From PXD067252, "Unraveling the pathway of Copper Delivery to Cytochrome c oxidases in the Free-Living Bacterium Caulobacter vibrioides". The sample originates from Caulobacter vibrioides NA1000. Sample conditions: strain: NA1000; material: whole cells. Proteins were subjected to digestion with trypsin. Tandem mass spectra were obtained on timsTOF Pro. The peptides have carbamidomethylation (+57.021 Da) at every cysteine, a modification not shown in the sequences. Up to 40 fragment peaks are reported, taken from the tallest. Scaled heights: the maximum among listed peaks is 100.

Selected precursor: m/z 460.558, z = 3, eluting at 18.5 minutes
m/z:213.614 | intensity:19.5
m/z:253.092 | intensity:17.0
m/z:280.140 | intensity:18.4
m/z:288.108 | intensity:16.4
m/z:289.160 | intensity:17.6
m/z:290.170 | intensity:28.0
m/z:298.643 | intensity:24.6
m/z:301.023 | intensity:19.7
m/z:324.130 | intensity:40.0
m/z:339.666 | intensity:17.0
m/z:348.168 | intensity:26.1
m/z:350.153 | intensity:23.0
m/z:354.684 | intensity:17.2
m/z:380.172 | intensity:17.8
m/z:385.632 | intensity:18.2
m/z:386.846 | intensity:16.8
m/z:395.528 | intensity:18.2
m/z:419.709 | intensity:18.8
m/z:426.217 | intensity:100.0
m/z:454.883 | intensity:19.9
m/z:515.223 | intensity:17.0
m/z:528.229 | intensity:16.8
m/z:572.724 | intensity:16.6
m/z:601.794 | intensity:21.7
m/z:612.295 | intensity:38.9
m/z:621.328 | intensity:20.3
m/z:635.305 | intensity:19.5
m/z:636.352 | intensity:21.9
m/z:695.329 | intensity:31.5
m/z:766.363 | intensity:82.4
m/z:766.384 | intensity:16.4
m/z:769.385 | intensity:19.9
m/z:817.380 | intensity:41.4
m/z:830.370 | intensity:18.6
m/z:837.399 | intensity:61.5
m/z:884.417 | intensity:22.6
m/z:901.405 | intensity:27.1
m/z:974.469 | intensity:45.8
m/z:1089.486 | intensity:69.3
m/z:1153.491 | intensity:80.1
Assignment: IIDHAAM[Oxidation]WHGGR
Chance of being right: 99%
Alternative assignments: -
Modifications: oxidation on M7
Molecular formula: C60H90N20O16S
Theoretical neutral mass: 1378.6564 Da
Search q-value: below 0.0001
Organism: Caulobacter vibrioides
Order not fixed by the main ion series: D3-H4, G10-R12
Peak assignments:
m/z 426.22: y4
m/z 1153.49: y10
m/z 1089.49: y10-CH4SO
m/z 974.47: y9-CH4SO
m/z 324.13: internal DHA
m/z 612.30: y5
m/z 695.33: y6-CH4SO
m/z 901.41: y8
m/z 348.17: y6-CH4SO^2+
m/z 621.33: b6
m/z 454.88: precursor-NH3^3+
m/z 213.61: y4^2+
m/z 830.37: y7
m/z 280.14: internal HAA
m/z 380.17: y6^2+
m/z 289.16: y3